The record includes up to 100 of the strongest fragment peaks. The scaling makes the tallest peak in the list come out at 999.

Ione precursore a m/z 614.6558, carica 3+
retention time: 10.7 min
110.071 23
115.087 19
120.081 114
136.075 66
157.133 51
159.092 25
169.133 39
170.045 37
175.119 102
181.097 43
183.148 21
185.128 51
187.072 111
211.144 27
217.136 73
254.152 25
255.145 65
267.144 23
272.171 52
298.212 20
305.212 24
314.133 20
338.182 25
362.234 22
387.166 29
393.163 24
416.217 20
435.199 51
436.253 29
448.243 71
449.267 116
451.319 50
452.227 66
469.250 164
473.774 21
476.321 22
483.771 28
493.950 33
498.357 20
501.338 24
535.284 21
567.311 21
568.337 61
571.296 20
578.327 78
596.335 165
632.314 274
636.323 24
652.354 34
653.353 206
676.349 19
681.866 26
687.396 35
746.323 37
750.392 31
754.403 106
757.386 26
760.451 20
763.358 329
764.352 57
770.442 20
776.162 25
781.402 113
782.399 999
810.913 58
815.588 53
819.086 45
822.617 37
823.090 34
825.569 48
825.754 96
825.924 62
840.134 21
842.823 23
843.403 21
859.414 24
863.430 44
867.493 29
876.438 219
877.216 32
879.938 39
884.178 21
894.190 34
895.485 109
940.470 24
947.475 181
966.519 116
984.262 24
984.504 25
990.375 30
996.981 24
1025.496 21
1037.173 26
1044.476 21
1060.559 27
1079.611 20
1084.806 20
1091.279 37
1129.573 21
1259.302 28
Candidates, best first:
* [TMTpro]-GSFGELALMYNT[Dehydrated]PR (probable, 90%)
Mods: a TMTpro tag on the N-terminus and dehydration on T12
Precursor mass error: -0.6 ppm
Cleavages seen: 12 of 13
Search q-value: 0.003
Observed mass: 1840.946 Da
Annotation: b5 (782.399), y6 (763.358), y5 (632.314), y7 (876.438), b4 (653.353), y8 (947.475), b3 (596.335), y4 (469.250), b7 (966.519), b2 (449.267), immonium F (120.081), internal GE (187.072), b6 (895.485), a5 (754.403), y1 (175.119), b3-H2O (578.327), immonium Y (136.075), y4-NH3 (452.227), y2-NH3 (255.145), a3 (568.337), y2 (272.171), internal LA (185.128), internal LA-CO (157.133), internal T[Dehydrated]P (181.097), y6-NH3 (746.323), a6 (867.493), y9 (1060.559), y3-NH3 (338.182), whole tag (305.212), y7-NH3 (859.414), b1 (362.234), b8 (1079.611), internal LAL (298.212)

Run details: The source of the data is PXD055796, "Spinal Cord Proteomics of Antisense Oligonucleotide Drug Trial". In terms of species, the sample is from Homo sapiens. The sample: run type: fraction series; material: spinal cord tissue; extract: high-pH reversed-phase peptide fraction; fraction: 05. The protease used was trypsin. The spectra come from Orbitrap Astral, and fragmentation was by HCD.